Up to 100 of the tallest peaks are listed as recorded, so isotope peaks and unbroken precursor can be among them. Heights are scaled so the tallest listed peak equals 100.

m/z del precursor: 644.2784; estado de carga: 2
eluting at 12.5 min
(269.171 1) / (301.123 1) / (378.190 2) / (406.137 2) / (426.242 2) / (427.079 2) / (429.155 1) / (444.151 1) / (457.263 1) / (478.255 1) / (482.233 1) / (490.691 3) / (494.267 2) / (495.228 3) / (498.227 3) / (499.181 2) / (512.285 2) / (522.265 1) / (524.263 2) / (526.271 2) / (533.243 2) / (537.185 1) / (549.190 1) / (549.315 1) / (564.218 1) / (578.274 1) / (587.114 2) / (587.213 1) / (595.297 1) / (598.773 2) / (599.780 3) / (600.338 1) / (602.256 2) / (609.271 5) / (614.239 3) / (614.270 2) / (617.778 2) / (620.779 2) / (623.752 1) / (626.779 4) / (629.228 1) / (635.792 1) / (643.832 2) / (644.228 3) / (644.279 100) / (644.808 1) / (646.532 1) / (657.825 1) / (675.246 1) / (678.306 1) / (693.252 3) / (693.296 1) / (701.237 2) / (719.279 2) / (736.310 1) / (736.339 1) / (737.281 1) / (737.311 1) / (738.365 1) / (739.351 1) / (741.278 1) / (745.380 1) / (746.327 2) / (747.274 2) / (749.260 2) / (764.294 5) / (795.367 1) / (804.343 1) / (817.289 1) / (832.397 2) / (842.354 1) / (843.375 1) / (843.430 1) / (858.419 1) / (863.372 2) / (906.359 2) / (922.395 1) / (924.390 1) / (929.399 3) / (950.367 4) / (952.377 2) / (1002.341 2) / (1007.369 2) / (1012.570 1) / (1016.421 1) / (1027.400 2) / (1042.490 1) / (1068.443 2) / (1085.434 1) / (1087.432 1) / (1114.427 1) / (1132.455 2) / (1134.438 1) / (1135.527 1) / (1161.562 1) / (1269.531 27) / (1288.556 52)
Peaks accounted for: 524.263: y3, 578.274: y4-NH3, 595.297: y4, 644.279: parent²⁺, 675.246: b6-H2O, 693.252: b6, 747.274: b7-NH3, 764.294: b7, 842.354: y6, 929.399: y7, 950.367: b8, 1027.400: y8-NH3, 1114.427: y9-NH3
Shortlist: {"RSDSSC[Carbamidomethyl]AWYR": 0.90}
Theoretical neutral mass: 1286.5462 Da | Precursor mass error: -3.1 ppm | Cleavages seen: 5 of 9 | Residues whose order the peaks leave open: R1-D3, S5-C6, Y9-R10

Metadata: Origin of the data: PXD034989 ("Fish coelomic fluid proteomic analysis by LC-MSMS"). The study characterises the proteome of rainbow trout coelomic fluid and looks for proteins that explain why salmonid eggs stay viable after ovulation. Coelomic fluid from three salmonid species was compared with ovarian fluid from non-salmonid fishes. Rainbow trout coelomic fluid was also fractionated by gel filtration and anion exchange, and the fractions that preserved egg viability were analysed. Digest: trypsin. The mass spectrometer used for acquisition was timsTOF Pro.